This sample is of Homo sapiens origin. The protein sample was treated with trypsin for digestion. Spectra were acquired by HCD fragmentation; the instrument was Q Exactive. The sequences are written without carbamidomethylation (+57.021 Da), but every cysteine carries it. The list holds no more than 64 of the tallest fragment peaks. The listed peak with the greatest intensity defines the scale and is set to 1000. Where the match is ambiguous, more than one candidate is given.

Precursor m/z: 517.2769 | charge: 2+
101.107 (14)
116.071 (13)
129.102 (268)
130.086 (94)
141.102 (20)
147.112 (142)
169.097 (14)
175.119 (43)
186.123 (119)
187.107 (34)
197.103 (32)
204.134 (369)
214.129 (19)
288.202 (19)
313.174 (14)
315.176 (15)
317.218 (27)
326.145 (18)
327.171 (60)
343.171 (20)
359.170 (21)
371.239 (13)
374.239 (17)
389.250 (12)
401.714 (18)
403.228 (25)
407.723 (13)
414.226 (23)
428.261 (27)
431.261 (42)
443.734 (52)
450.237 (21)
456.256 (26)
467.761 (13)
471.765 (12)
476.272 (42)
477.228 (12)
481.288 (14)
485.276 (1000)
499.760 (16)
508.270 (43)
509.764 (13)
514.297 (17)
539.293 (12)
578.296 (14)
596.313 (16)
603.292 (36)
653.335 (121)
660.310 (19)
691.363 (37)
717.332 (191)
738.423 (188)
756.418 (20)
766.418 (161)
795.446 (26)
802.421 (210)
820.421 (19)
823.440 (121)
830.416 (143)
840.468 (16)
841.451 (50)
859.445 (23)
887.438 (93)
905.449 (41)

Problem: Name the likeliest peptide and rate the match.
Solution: {"GRELM(ox)GGIGK": "confident"}

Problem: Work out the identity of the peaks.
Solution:
101.11,imm(K)
129.10,y1-H2O+
130.09,y1-NH3+
147.11,y1+
186.12,y2-H2O+
187.11,y2-NH3+
197.10,b2-NH3+
204.13,y2+
214.13,b2+
315.18,a3+
317.22,y3+
326.15,b3-NH3+
343.17,b3+
359.17,b7++
374.24,y4+
428.26,a4+
431.26,y5+
456.26,b4+
485.28,precursor-CH4SO++
508.27,precursor-H2O++
514.30,y6-CH4SO+
539.29,b5-CH4SO+
578.30,y6+
596.31,b6-CH4SO+
603.29,b5+
653.34,b7-CH4SO+
660.31,b6+
717.33,b7+
756.42,y8-CH4SO+
766.42,b8-CH4SO+
802.42,a8+
820.42,y8+
823.44,b9-CH4SO+
830.42,b8+
859.45,a9+
887.44,b9+